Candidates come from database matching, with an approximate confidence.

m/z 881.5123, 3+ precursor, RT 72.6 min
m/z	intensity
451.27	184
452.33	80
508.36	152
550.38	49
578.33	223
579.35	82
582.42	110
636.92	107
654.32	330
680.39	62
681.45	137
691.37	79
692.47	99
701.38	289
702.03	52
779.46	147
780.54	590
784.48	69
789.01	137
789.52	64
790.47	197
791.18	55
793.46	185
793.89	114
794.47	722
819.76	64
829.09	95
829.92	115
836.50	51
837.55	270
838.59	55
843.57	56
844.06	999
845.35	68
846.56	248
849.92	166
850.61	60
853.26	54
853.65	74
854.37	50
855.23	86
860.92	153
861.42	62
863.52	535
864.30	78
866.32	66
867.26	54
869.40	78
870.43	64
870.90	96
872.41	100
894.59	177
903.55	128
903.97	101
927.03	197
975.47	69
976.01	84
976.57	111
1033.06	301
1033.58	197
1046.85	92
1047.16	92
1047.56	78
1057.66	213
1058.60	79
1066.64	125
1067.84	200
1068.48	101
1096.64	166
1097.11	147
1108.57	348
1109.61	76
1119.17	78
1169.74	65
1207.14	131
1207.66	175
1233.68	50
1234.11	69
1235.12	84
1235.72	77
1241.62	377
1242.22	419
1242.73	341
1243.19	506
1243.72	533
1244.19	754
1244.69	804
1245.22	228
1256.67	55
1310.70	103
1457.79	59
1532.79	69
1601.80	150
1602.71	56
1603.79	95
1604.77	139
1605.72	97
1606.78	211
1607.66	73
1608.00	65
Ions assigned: y1 451.27, y4 780.54, y5 837.55, y6 894.59, y7 1057.66, y9(2+) 789.01, y10(2+) 870.90, y11(2+) 927.03, y12(2+) 976.57, y13(2+) 1033.06, y15(2+) 1119.17, b3 578.33, b4 691.37, b5 790.47, b7 1066.64, b9(2+) 793.46, b11(2+) 903.97, b14(2+) 1047.16, b15(2+) 1096.64, b9-H2O(2+) 784.48, b3 iso1 579.35, y5 iso1 838.59, y7 iso1 1058.60
Candidate peptides: {"(tmtpro)-TGDIVLYSK(tmtpro)YGGTEVK(tmtpro)": "near certain, 99%"}
PTMs: a TMTpro tag on the N-terminus, a TMTpro tag on K9 and a TMTpro tag on K16
Molecular formula: C102[13C]21H199N21[15N]6O35
Theoretical neutral mass: 2641.5149 Da
Intensity explained: 22%
Bond coverage: 12 of 15
Protein match: Co-chaperonin GroES (groES, A0A291QE72)
Protein positions: 67-82
Taxon: Streptomyces formicae
Measured neutral mass: 2641.515 Da

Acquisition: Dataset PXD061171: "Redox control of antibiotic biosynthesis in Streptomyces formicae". Sample origin: Streptomyces formicae. The sample: material: whole-cell biomass; medium: SFM agar; time: 5 days growth. The proteins were cleaved with trypsin. These are CID spectra acquired on Orbitrap Eclipse. Low-resolution MS/MS; allow 0.5 m/z on fragment masses.